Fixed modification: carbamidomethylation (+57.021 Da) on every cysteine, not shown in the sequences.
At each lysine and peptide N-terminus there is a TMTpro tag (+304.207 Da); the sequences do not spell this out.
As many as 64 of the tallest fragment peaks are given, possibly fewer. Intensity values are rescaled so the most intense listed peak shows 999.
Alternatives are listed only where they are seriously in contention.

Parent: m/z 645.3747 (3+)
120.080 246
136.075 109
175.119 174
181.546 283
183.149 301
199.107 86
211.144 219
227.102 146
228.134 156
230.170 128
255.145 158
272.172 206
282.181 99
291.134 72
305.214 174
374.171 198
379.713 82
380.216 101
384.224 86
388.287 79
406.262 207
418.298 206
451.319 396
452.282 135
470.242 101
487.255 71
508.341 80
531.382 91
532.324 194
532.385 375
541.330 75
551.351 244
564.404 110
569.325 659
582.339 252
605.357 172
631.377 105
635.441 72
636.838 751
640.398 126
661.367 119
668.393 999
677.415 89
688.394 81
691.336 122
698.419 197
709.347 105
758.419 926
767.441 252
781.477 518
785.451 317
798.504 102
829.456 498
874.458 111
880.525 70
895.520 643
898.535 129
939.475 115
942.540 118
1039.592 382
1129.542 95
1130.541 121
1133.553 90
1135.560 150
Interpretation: TYVLNPLAPEFIPR - high, 99%
Molecular formula: C86[13C]7H145N19[15N]2O23; Precursor mass error: +1.3 ppm; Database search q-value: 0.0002; Protein match: Probable helicase with zinc finger domain (Helz, Q6DFV5); Residues: 1097-1110; Stretches of unproven order: F11-I12
Ion assignments:
120.080 246 imm. F
136.075 109 imm. Y
175.119 174 y1
181.546 283 ?
183.149 301 int(PL-CO)
199.107 86 int(PE-CO)
211.144 219 int(PL)
227.102 146 int(PE)
228.134 156 int(LN)
230.170 128 ?
255.145 158 y2-NH3
272.172 206 y2
282.181 99 int(PLA)
291.134 72 ?
305.214 174 cleaved tag
374.171 198 int(PEF)
379.713 82 y6^2+
380.216 101 ?
384.224 86 ?
388.287 79 ?
406.262 207 b1
418.298 206 ?
451.319 396 ?
452.282 135 ?
470.242 101 ?
487.255 71 int(PEFI)
508.341 80 ?
531.382 91 ?
532.324 194 y4
532.385 375 ?
541.330 75 a2
551.351 244 ?
564.404 110 ?
569.325 659 b2
582.339 252 ?
605.357 172 ?
631.377 105 ?
635.441 72 ?
636.838 751 ?
640.398 126 a3
661.367 119 y5
668.393 999 b3
677.415 89 ?
688.394 81 ?
691.336 122 ?
698.419 197 ?
709.347 105 ?
758.419 926 y6
767.441 252 ?
781.477 518 b4
785.451 317 ?
798.504 102 ?
829.456 498 y7
874.458 111 ?
880.525 70 ?
895.520 643 b5
898.535 129 ?
939.475 115 ?
942.540 118 y8
1039.592 382 y9
1129.542 95 ?
1130.541 121 ?
1133.553 90 ?
1135.560 150 ?
Probable second peptide in the scan: TVTAM[Oxidation]DVVYALK, charge 3, m/z 645.71; its peaks: y1 (451.319) | y2 (564.404) | y3 (635.441) | b4 (677.415) | y4 (798.504) | b6 (939.475)

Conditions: The biological material was derived from Mus musculus. Sample details: material: cerebellum; tmt mix: wild type and Fmr1 knockout. Digestion protease: trypsin. Spectra from Orbitrap Eclipse, fragmentation method HCD.